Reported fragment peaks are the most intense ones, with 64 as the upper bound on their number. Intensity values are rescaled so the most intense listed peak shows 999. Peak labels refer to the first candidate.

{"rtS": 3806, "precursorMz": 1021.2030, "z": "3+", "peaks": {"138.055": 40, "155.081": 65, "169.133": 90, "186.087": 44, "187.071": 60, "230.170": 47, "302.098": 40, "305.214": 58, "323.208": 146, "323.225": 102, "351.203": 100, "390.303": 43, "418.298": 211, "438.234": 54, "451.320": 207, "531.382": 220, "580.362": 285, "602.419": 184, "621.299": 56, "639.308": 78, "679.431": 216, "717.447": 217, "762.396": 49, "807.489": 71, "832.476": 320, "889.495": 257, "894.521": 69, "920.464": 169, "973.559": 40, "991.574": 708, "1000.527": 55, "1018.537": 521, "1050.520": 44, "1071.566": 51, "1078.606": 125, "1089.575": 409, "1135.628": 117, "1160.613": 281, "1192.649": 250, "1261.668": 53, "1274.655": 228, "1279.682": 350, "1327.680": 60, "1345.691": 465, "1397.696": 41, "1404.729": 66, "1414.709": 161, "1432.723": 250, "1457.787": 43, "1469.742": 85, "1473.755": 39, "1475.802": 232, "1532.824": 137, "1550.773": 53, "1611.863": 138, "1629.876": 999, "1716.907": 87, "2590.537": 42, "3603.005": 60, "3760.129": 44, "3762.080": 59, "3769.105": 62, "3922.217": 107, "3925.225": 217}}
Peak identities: 451.320 y1 | 580.362 y2 | 679.431 y3 | 807.489 y4 | 894.521 y5 | 991.574 y6 | 1078.606 y7 | 1135.628 y8 | 1192.649 y9 | 1279.682 y10 | 1475.802 y12 | 1532.824 y13 | 1629.876 y14 | 1716.907 y15 | 418.298 b1 | 531.382 b2 | 602.419 b3 | 717.447 b4 | 832.476 b5 | 889.495 b6 | 1018.537 b7 | 1089.575 b8 | 1160.613 b9 | 1274.655 b10 | 1345.691 b11 | 1432.723 b12 | 973.559 y6-H2O | 1261.668 y10-H2O | 1457.787 y12-H2O | 1611.863 y14-H2O | 1000.527 b7-H2O | 1071.566 b8-H2O | 1327.680 b11-H2O | 1414.709 b12-H2O | 390.303 a1 | 1404.729 a12 | 155.081 internal PG | 186.087 internal AN | 187.071 internal AD | 302.098 internal ADD | 351.203 internal PGPV | 438.234 internal PGPVS | 305.214 tag ion
Peptide matches:
1. (tmtpro)-IIADDGEAANASPGPVSGGSPSQVEK(tmtpro), secure, 99%
Mods: a TMTpro tag on the N-terminus and a TMTpro tag on K26 | Mass error: +0.4 ppm | Cleavages seen: 24 of 25 | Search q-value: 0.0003 | Species: Rattus norvegicus | Neutral mass: 3060.587 Da | Residues whose order the peaks leave open: P15-V16

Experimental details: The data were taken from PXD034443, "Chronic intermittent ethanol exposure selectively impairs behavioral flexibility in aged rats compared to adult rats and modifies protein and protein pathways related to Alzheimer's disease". The biological material was derived from Rattus norvegicus. Conditions of this sample: material: hippocampus; time: aged (70 weeks old at start); tmt mix: ethanol gavage and water gavage rats; fraction: 18. Protein digestion was performed with trypsin. The instrument used was Q Exactive HF.